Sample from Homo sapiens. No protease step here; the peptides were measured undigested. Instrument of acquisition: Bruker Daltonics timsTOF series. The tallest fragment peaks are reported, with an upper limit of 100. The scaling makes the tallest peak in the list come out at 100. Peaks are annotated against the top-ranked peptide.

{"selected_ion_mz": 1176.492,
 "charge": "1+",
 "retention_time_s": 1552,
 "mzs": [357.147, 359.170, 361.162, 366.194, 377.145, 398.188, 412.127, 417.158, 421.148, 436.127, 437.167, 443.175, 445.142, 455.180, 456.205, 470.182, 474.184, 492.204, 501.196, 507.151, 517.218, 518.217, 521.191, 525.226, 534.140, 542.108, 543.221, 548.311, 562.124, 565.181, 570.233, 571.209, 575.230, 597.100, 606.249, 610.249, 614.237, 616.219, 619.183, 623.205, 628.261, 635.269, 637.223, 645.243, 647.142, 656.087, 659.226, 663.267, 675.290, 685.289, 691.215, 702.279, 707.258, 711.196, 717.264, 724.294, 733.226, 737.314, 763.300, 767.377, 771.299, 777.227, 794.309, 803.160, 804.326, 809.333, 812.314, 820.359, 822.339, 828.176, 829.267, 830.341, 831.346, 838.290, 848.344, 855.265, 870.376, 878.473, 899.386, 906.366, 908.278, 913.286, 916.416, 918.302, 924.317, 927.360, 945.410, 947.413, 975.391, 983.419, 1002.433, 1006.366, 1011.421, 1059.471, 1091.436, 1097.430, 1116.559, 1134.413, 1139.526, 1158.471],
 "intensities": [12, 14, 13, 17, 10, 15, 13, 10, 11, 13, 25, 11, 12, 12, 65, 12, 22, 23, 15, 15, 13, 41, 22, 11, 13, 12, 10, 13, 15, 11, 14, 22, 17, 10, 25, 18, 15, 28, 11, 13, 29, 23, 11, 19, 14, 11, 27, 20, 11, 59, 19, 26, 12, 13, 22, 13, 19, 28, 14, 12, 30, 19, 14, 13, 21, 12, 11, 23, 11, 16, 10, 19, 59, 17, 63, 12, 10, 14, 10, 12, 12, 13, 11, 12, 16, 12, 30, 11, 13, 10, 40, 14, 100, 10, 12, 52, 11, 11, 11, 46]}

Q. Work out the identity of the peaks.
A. [(628.26, "y6"), (685.29, "y7 +G"), (945.41, "y9 +PY"), (1002.43, "y10 +G"), (492.20, "b5"), (606.25, "b7 +GG"), (663.27, "b8 +G"), (848.34, "b10 +GQ"), (1011.42, "b11 +Y"), (645.24, "b8-18"), (702.28, "b9-18"), (830.34, "b10-18"), (635.27, "a8"), (820.36, "a10"), (983.42, "a11"), (1158.47, "precursor-18")]

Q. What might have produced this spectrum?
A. SSGPYGGGGQYF, very strong